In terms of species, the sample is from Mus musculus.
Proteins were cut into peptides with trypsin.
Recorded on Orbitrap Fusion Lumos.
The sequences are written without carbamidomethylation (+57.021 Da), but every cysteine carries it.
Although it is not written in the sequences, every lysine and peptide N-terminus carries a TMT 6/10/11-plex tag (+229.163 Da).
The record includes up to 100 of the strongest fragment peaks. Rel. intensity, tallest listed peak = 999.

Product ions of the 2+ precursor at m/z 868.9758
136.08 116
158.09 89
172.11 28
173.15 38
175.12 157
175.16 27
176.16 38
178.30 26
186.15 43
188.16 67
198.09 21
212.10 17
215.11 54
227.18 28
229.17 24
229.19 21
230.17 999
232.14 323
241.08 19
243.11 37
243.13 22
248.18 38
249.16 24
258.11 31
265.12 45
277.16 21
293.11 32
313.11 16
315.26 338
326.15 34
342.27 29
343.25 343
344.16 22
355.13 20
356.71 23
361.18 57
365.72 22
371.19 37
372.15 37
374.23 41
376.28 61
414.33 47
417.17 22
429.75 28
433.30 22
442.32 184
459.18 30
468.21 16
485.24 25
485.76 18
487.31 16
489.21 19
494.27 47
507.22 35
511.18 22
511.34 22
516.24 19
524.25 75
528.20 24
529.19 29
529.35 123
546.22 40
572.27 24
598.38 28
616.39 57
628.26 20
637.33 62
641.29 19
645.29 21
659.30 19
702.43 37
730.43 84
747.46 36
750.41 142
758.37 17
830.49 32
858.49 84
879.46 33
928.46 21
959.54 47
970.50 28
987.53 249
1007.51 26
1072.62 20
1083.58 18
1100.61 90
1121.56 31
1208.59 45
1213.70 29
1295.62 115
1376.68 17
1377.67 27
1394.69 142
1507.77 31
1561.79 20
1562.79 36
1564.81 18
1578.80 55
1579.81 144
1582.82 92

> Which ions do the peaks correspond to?
175.12,y1 +R
232.14,y2 +G
361.18,y3 +E
524.25,y4 +Y
637.33,y5 +I
750.41,y6 +L
879.46,y7 +E
1007.51,y8 +Q
1121.56,y9 +N
1208.59,y10 +S
1295.62,y11 +S
1394.69,y12 +V
343.25,b1 +I
442.32,b2 +V
529.35,b3 +S
616.39,b4 +S
730.43,b5 +N
858.49,b6 +Q
987.53,b7 +E
1100.61,b8 +L
1213.70,b9 +I
158.09,y1-NH3
215.11,y2-NH3
344.16,y3-NH3
507.22,y4-NH3
1376.68,y12-H2O
1377.67,y12-NH3
511.34,b3-H2O
598.38,b4-H2O
970.50,b7-NH3
1083.58,b8-NH3
315.26,a1
414.33,a2
702.43,a5
830.49,a6
959.54,a7
1072.62,a8
227.18,int LI
243.11,int NQ
243.13,int EL
249.16,int IY-CO
258.11,int QE
265.12,int YE-CO
277.16,int IY
293.11,int YE
371.19,int QEL
372.15,int NQE
417.17,int SSNQ
459.18,int SNQE
485.24,int NQEL
136.08,Imm-Y
230.17,tag ion

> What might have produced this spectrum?
1. IVSSNQELIYEGR - secure

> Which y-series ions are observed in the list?
y1, y2, y3, y4, y5, y6, y7, y8, y9, y10, y11 and y12.

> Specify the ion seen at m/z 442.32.
The peak at m/z 442.32 is b2: the first 2 residues (IV), charge 1+.

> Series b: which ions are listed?
b1, b2, b3, b4, b5, b6, b7, b8 and b9.

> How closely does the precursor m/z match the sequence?
Compared with the calculated m/z (868.9727), the error amounts to +3.6 ppm.